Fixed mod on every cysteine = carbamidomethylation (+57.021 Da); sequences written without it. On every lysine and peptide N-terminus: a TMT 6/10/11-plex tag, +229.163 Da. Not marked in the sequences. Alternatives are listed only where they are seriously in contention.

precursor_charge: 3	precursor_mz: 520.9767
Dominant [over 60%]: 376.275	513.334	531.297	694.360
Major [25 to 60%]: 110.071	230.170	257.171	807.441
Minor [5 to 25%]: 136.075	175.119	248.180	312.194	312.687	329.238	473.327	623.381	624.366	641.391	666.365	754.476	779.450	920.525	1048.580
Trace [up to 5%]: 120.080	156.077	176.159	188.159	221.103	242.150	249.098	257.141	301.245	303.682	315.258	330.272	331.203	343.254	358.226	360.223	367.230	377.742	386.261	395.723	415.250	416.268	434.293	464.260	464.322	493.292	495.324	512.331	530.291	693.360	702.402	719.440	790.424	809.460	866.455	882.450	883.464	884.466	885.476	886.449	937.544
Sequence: VSDYILQHK
How sure: 99%
Mods: only the fixed ones | Formula: C66[13C]8H119N15[15N]2O19 | Monoisotopic mass: 1559.9077 Da | Share of listed intensity explained: 80% | Bonds covered: 8 of 8 | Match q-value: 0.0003 | Order not shown by the fragments: none
Peak labels: 110.071 (imm H); 136.075 (imm Y); 230.170 (whole tag); 242.150 (internal-LQ); 257.171 (y2^2); 301.245 (a1); 312.687 (y3-17^2); 329.238 (b1); 376.275 (y1); 377.742 (y4^2); 416.268 (b2); 495.324 (y2-18); 513.334 (y2); 531.297 (b3); 623.381 (y3-18); 624.366 (y3-17); 641.391 (y3); 666.365 (a4); 694.360 (b4); 754.476 (y4); 779.450 (a5); 807.441 (b5); 920.525 (b6); 1048.580 (b7)

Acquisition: The study's record names Homo sapiens and Mus musculus. The sample: method: TMT isobaric labelling, high pH reversed-phase fractionation, nanoLC-MS/MS DDA; fraction: fraction 3. Peptides were generated by digestion with trypsin. Ion dissociation was performed by HCD.